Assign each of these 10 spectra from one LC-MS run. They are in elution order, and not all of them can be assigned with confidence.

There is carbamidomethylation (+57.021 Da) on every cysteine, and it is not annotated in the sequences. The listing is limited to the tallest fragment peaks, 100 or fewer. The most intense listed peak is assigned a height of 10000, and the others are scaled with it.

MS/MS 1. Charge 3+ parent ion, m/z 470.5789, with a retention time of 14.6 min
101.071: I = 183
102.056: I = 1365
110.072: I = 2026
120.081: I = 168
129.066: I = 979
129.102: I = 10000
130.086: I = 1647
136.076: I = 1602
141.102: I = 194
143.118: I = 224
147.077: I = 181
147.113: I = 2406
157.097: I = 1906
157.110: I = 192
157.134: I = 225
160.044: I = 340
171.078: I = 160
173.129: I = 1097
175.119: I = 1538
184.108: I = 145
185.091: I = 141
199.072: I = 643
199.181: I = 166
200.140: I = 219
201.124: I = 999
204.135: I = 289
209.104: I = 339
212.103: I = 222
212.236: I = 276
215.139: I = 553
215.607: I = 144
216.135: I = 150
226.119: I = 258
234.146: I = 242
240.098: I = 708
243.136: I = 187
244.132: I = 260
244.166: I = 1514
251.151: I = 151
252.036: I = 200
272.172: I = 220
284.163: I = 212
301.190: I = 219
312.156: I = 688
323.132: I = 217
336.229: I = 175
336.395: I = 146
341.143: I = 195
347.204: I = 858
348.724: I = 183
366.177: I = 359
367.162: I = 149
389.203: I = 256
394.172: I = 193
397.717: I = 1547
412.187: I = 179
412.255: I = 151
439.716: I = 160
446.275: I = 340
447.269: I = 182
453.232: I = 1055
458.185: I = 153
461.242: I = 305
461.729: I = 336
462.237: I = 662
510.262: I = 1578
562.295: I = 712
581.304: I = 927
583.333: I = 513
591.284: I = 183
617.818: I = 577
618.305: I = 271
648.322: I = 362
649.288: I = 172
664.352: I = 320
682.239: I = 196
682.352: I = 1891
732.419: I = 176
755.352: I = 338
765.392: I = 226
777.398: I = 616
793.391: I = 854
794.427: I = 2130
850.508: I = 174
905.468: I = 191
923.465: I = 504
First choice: GVESIEPNHGNKK via the M+1 peak
Est. probability: 99%
Matched peaks: y1 147.11, y4 446.28, y5 583.33, y7 794.43, y7++ 397.72, y8 923.47, y8++ 462.24, y10++ 562.30, b2 157.10, y1-NH3 130.09, y7-NH3 777.40, y7-NH3++ 389.20, y8-H2O 905.47, y8-H2O++ 453.23, y9-NH3++ 510.26, y11-H2O++ 617.82, y11-NH3++ 618.31, a2 129.10, internal SI-CO 173.13, internal PN-CO 184.11, internal SI 201.12, internal PN 212.10, internal IE-CO 215.14, internal IE 243.14, internal EPN-H2O 323.13, internal EPN 341.14, internal PNHGNK 648.32, Imm-E 102.06, Imm-H 110.07

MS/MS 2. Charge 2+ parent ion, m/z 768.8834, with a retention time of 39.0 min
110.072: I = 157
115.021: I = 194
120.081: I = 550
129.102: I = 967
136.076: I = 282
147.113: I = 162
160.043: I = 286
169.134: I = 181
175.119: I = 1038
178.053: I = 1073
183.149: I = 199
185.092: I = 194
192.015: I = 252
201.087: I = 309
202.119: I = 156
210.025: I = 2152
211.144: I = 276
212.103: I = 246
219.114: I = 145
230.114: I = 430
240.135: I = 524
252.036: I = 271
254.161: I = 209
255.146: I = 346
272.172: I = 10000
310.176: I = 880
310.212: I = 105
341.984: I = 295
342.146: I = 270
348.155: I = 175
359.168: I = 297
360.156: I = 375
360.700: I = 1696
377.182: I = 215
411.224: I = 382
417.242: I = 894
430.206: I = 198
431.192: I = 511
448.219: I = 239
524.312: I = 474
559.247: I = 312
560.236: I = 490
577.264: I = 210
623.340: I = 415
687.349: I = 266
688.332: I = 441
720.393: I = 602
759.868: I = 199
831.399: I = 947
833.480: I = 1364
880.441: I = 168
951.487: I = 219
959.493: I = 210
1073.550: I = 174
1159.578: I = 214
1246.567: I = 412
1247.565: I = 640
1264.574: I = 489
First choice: QTFAEKPAEFDPR via the M+1 peak
Est. probability: 99%
Matched peaks: y1 175.12, y2 272.17, y7 831.40, y8 959.49, y10 1159.58, b2 230.11, b3 377.18, b4 448.22, b5 577.26, b11 1264.57, y2-H2O 254.16, y2-NH3 255.15, b2-H2O 212.10, b3-H2O 359.17, b3-NH3 360.16, b4-H2O 430.21, b4-NH3 431.19, b5-H2O 559.25, b5-NH3 560.24, b6-H2O 687.35, b6-NH3 688.33, b11-H2O 1246.57, b11-NH3 1247.57, a2 202.12, precursor-NH3++ 759.87, internal AE 201.09, internal FA 219.11, internal FAE 348.16, Imm-F 120.08

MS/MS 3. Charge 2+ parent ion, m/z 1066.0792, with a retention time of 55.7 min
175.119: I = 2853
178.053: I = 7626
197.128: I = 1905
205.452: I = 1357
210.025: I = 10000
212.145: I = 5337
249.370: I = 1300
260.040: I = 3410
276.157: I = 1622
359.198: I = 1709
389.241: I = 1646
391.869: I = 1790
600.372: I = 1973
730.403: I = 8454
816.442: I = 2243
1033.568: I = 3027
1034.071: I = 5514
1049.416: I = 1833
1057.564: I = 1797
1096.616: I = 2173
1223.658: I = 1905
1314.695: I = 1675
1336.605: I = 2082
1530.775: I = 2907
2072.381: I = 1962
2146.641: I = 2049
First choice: KITGTVTDAM[+15.9949]GPVIGANVLEK via the M+1 peak
Est. probability: 90%
Matched peaks: y2 276.16, y3 389.24, y7 730.40, y11 1096.62, y13 1314.70, y15 1530.78, b6 600.37, b8 816.44, b13-CH4SO 1223.66, precursor-CH4SO++ 1033.57, precursor-CH4SO++ isotope 1034.07

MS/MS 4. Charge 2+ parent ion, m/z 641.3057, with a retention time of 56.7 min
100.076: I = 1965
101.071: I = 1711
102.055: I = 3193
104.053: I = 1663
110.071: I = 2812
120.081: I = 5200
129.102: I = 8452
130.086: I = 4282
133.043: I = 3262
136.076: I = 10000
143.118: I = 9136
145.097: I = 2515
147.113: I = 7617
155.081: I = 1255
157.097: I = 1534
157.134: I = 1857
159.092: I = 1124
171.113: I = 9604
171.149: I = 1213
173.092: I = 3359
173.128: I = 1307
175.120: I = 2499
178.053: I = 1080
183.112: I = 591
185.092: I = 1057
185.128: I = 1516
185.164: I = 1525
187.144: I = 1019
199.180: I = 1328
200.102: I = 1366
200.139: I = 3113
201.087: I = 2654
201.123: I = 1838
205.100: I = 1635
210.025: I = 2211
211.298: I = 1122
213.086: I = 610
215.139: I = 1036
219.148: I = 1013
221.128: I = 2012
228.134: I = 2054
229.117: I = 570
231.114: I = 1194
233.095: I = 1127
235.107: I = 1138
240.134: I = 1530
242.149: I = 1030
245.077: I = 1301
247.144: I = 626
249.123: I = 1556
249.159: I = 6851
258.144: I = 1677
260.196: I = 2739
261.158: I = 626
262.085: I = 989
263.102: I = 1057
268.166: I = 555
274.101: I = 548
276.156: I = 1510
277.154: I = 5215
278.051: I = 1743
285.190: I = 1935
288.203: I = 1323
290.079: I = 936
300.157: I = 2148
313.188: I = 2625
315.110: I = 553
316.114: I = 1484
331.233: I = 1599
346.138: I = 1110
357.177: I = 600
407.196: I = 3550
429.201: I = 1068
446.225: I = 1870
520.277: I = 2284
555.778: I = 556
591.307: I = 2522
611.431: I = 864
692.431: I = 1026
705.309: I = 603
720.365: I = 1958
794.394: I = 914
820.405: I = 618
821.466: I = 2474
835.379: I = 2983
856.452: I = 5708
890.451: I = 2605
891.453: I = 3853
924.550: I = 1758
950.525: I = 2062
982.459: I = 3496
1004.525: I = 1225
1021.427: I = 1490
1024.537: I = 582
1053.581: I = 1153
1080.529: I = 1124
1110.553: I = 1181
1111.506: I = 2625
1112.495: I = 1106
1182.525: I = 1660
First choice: unassigned

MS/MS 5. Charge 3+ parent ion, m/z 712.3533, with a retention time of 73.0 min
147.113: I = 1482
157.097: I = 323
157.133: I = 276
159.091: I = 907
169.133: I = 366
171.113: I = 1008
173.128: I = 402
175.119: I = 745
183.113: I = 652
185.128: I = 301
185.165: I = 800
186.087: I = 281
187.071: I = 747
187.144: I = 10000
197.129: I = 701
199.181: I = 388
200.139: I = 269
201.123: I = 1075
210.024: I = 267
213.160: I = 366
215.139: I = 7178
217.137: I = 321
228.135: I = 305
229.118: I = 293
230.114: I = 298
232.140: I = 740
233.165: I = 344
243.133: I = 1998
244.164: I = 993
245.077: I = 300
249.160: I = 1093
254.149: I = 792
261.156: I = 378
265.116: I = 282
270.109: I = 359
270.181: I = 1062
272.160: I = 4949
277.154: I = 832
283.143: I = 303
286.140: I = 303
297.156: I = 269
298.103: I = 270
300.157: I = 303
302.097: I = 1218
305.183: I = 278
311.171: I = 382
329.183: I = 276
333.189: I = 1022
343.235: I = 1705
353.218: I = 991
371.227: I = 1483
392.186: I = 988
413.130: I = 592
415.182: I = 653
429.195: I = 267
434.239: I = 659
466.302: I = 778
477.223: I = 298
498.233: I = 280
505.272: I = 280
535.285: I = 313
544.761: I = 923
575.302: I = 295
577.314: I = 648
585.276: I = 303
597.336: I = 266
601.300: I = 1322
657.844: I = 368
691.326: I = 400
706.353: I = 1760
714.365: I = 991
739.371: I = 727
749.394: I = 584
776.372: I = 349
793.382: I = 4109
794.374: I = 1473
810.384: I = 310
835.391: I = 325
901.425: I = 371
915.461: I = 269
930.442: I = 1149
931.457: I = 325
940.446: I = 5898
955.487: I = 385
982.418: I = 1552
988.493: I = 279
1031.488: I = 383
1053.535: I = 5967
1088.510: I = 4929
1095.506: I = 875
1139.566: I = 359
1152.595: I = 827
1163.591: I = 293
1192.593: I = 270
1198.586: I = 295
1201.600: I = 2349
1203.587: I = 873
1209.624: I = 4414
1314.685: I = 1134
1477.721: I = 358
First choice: IEGEDLYLIGTSEHTMIGR via the M+1 peak
Est. probability: 99%
Matched peaks: y1 175.12, y2 232.14, y5 577.31, y6 714.37, y8 930.44, y9 1031.49, y10 1088.51, y10++ 544.76, y11 1201.60, y11++ 601.30, y12 1314.69, y12++ 657.84, y13 1477.72, y13++ 739.37, b2 243.13, b3 300.16, b4 429.20, a2 215.14, a3 272.16, precursor-NH3+++ 706.35, internal GED 302.10, internal GEDL 415.18

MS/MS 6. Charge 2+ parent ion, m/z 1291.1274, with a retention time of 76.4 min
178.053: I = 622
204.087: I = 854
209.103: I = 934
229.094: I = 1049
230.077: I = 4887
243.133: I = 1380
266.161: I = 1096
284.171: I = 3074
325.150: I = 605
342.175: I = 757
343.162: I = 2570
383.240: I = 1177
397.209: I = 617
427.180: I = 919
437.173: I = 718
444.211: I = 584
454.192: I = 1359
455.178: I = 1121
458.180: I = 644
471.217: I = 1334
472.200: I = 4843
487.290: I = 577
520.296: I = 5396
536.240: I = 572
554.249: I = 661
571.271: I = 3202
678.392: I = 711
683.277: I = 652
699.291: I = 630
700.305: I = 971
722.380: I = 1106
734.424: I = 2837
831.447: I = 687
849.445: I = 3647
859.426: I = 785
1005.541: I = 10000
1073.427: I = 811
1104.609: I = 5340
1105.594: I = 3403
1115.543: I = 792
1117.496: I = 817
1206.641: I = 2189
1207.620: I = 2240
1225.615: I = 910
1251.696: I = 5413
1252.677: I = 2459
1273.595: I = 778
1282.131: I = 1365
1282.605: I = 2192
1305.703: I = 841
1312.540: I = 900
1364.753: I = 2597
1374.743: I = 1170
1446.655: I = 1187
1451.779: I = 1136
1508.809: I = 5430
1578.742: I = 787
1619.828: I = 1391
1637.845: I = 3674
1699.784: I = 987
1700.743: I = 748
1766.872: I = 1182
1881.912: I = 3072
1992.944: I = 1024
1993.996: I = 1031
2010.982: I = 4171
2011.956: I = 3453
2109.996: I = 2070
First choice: NN[+0.9840]LEVEDEEGSLFVGVDTIHVHK
Est. probability: 75%
Other possibilities: N[+0.9840]NLEVEDEEGSLFVGVDTIHVHK, probability 25%
Matched peaks under the best match: y2 284.17, y3 383.24, y4 520.30, y6 734.42, y7 849.45, y9 1005.54, y10 1104.61, y11 1251.70, y12 1364.75, y13 1451.78, y14 1508.81, y15 1637.85, y16 1766.87, y17 1881.91, y18 2010.98, y19 2110.00, b2 230.08, b3 343.16, b4 472.20, b5 571.27, b6 700.31, b9 1073.43, y2-H2O 266.16, y7-H2O 831.45, y15-H2O 1619.83, y18-H2O 1992.94, b3-H2O 325.15, b4-H2O 454.19, b4-NH3 455.18, b5-NH3 554.25, b6-NH3 683.28, b12-H2O 1312.54, precursor-H2O++ 1282.13, precursor-NH3++ 1282.61, internal LE 243.13

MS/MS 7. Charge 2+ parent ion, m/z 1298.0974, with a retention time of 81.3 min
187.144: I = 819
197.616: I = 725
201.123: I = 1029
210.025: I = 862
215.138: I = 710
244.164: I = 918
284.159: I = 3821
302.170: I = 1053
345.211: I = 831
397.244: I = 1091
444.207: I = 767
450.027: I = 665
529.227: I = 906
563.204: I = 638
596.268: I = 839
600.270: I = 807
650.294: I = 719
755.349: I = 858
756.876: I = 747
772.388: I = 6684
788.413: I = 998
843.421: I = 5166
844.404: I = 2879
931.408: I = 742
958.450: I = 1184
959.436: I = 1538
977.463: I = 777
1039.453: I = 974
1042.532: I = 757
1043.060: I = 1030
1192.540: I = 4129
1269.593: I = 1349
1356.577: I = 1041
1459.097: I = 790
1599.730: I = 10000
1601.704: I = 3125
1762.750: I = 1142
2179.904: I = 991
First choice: TVTIGGDSTYPFYSFDAPSENTPK via the M+1 peak
Est. probability: 90%
Matched peaks: y2 244.16, y3 345.21, y7 772.39, y8 843.42, y9 958.45, y11 1192.54, y14 1599.73, y20 2179.90, b2 201.12, b3 302.17, y7-NH3 755.35, b3-H2O 284.16, b4-H2O 397.24, b10-H2O 977.46, internal TI-CO 187.14, internal TI 215.14, internal PSENT 529.23

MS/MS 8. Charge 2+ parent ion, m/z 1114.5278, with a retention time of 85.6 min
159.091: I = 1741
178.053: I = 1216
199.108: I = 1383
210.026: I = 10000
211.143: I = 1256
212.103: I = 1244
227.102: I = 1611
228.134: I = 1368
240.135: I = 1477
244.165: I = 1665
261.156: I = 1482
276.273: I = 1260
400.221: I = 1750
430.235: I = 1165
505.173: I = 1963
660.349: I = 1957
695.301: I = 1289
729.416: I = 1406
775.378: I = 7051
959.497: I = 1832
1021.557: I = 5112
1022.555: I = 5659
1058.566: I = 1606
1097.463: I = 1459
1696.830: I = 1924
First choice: QMFDAEGYEVVAIN[+0.9840]DLTSPK
Est. probability: 90%
Matched peaks: y2 244.17, y6 660.35, y7 775.38, y9 959.50, y10 1058.57, b4-NH3 505.17

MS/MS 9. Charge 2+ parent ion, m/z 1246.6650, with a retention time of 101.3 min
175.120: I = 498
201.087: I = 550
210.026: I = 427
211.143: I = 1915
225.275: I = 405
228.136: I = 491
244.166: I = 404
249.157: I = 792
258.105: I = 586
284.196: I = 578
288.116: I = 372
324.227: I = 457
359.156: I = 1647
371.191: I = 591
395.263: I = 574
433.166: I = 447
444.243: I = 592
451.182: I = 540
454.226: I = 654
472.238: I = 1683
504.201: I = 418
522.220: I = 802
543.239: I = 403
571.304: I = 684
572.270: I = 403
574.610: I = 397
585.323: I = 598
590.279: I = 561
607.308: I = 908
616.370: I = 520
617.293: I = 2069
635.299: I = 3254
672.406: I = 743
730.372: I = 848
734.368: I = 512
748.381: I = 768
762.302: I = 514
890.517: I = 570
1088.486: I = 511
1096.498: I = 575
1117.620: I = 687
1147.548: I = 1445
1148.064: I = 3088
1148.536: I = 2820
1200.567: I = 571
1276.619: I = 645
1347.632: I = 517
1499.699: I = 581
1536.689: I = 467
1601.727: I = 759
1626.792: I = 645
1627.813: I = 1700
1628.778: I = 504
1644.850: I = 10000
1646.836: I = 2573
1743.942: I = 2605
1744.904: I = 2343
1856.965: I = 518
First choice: IYTGEAIVPTVDDINFANLANIK via the M+1 peak
Est. probability: 90%
Matched peaks: y6 672.41, y8 890.52, y10 1117.62, y15 1644.85, y16 1743.94, y17 1856.97, b6 635.30, b7 748.38, y15-NH3 1627.81, b6-H2O 617.29, b7-H2O 730.37, a2 249.16, a6 607.31, internal GEA 258.11, internal AIV 284.20, internal TGE 288.12, internal TGEA 359.16, internal GEAI 371.19, internal YTGE 451.18

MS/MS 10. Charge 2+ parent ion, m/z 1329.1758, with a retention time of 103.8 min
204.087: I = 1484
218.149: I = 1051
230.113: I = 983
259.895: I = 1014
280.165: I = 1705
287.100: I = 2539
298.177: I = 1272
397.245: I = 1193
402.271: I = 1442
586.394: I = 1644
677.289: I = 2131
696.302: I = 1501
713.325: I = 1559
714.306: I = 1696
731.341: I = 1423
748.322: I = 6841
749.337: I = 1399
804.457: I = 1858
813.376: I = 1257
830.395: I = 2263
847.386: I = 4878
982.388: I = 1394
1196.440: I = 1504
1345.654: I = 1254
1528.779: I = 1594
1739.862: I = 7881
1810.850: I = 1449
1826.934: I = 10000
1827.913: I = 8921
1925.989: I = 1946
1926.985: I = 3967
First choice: DGNFPTVVSPNPENAEALSMAIALAK via the M+1 peak
Est. probability: 80%
Other possibilities: DGNFPTVVSPN[+0.9840]PENAEALSMAIALAK, probability 5%
Matched peaks under the best match: y2 218.15, y4 402.27, y6 586.39, y8 804.46, y15 1528.78, y18 1826.93, y19 1925.99, b3 287.10, b7 731.34, b8 830.40, b7-H2O 713.33, b7-NH3 714.31, b8-NH3 813.38, internal PTV-H2O 280.17, internal PTV 298.18, internal PTVV 397.25, y19 isotope 1926.99

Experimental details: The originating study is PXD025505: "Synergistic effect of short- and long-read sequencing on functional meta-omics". Proteins co-extracted from frozen feces (Qiagen AllPrep, APP buffer precipitation); 1 µg run into one SDS gel band, in-gel reduction, alkylation and trypsin digestion; nanoLC-MS/MS with a 120 min gradient on a Q Exactive HF, data-dependent top-10. Sample conditions: organism: human gut metagenome; material: feces; clinical group: healthy; extract: protein fraction from sequential DNA/RNA/protein extraction, in-gel tryptic digest. Protease used: trypsin. For these measurements the instrument was Q Exactive HF.